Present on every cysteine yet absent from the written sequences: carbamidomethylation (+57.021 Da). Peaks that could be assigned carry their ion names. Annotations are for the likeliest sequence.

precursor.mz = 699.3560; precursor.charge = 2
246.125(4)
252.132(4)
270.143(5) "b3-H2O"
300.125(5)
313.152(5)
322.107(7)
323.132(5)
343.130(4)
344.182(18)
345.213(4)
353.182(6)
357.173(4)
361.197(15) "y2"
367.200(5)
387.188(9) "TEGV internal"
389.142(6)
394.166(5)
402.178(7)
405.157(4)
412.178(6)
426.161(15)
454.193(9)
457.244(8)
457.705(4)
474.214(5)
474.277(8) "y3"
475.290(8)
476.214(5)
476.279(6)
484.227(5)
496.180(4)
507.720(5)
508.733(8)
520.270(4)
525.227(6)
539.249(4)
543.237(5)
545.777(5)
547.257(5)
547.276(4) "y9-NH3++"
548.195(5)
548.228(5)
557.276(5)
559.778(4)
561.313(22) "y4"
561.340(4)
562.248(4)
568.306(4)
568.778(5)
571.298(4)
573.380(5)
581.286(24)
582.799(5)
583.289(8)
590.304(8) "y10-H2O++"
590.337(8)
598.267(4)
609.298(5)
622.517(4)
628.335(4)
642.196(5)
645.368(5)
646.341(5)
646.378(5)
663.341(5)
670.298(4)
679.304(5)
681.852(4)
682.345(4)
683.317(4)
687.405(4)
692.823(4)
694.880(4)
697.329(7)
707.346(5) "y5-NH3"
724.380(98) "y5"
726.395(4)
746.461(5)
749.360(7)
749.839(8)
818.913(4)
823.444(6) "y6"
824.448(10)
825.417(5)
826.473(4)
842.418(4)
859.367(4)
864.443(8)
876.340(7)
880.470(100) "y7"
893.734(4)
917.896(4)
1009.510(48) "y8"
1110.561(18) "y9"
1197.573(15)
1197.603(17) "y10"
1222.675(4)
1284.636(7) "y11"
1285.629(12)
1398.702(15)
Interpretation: ISSTEGVYSLWR
Certainty: 0.99
Could also be: none
Modified residues: none
Calculated mass: 1396.6987 Da
Error: -0.9 ppm
Matched intensity: 42%
Bond coverage: 10 of 11
Protein match: Uncharacterized mitochondrial carrier C8C9.12c (SPAC8C9.12c, O14281)
Residues: 68-79
Taxon: Schizosaccharomyces pombe

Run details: Species: Schizosaccharomyces pombe 927. Sample conditions: material: mitochondria; extract: anti-cMyc immunoprecipitate. Protease: trypsin. Instrument | timsTOF Pro.